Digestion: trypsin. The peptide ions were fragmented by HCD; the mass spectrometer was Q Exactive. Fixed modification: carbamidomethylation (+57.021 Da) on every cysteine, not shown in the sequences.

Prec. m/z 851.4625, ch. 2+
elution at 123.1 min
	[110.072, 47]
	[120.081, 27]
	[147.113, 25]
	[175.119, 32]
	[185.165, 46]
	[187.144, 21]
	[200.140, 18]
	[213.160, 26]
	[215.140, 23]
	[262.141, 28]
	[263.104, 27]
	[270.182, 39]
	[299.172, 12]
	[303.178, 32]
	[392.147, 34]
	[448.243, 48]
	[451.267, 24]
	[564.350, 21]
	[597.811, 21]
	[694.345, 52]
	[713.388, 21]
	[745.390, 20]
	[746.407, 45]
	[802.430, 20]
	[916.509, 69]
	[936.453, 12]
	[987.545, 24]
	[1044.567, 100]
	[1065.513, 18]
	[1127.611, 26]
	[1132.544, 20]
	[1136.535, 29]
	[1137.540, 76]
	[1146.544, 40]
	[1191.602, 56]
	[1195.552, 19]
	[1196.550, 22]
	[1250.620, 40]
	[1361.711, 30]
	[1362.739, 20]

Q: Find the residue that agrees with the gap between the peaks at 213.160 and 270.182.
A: The residue mass of glycine (G) is 57.021, which matches the gap of 57.022.

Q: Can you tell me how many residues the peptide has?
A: Its length is 18 residues.

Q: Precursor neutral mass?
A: It comes to 1700.910 Da, via (m/z − 1.00728) × 2.

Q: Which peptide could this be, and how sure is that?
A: VLGAGLM(ox)GAGIAQVSVDK, probability 99%

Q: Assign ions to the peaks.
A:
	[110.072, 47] [none]
	[120.081, 27] [none]
	[147.113, 25] [y(1)]
	[175.119, 32] [none]
	[185.165, 46] [a(2)]
	[187.144, 21] [none]
	[200.140, 18] [none]
	[213.160, 26] [b(2)]
	[215.140, 23] [none]
	[262.141, 28] [y(2)]
	[263.104, 27] [none]
	[270.182, 39] [b(3)]
	[299.172, 12] [AQV internal]
	[303.178, 32] [none]
	[392.147, 34] [none]
	[448.243, 48] [y(4)]
	[451.267, 24] [none]
	[564.350, 21] [none]
	[597.811, 21] [none]
	[694.345, 52] [none]
	[713.388, 21] [y(16)-CH4SO^2]
	[745.390, 20] [y(16)^2]
	[746.407, 45] [y(7)]
	[802.430, 20] [none]
	[916.509, 69] [y(9)]
	[936.453, 12] [none]
	[987.545, 24] [y(10)]
	[1044.567, 100] [y(11)]
	[1065.513, 18] [none]
	[1127.611, 26] [y(12)-CH4SO]
	[1132.544, 20] [none]
	[1136.535, 29] [none]
	[1137.540, 76] [none]
	[1146.544, 40] [none]
	[1191.602, 56] [y(12)]
	[1195.552, 19] [none]
	[1196.550, 22] [none]
	[1250.620, 40] [none]
	[1361.711, 30] [y(14)]
	[1362.739, 20] [none]

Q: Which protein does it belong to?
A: Trifunctional enzyme subunit alpha, mitochondrial (HADHA, A0A8V0YB61, Gallus gallus), residues 399 to 416 (other genes whose proteins hold it: 2).